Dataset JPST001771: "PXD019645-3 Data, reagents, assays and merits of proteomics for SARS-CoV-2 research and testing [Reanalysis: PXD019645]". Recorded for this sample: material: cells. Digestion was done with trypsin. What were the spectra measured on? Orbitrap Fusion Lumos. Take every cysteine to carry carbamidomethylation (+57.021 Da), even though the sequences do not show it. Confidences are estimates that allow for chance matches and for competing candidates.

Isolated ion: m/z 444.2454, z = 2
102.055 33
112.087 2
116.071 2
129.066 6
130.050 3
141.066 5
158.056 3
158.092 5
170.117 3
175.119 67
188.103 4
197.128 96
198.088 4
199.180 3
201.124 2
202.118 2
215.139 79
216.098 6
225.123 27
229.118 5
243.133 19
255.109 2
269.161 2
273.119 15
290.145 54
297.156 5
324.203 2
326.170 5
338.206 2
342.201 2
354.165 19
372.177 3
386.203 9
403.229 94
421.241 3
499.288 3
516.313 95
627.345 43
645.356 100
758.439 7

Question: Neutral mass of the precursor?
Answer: By the relation M = (m/z − 1.00728) × 2, M is 886.476 Da.

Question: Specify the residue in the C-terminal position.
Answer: Arginine, R.

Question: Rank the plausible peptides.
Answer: ELELLDR - 99%

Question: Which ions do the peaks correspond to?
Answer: 175.119 = y1 | 290.145 = y2 | 403.229 = y3 | 516.313 = y4 | 645.356 = y5 | 758.439 = y6 | 243.133 = b2 | 372.177 = b3 | 158.092 = y1-NH3 | 273.119 = y2-NH3 | 386.203 = y3-NH3 | 499.288 = y4-NH3 | 627.345 = y5-H2O | 225.123 = b2-H2O | 354.165 = b3-H2O | 102.055 = a1 | 215.139 = a2 | 201.124 = LD-CO internal | 229.118 = LD internal | 342.201 = LLD internal | 112.087 = R-NH3 immonium

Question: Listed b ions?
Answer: b2 and b3.

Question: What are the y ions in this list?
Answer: y1, y2, y3, y4, y5 and y6.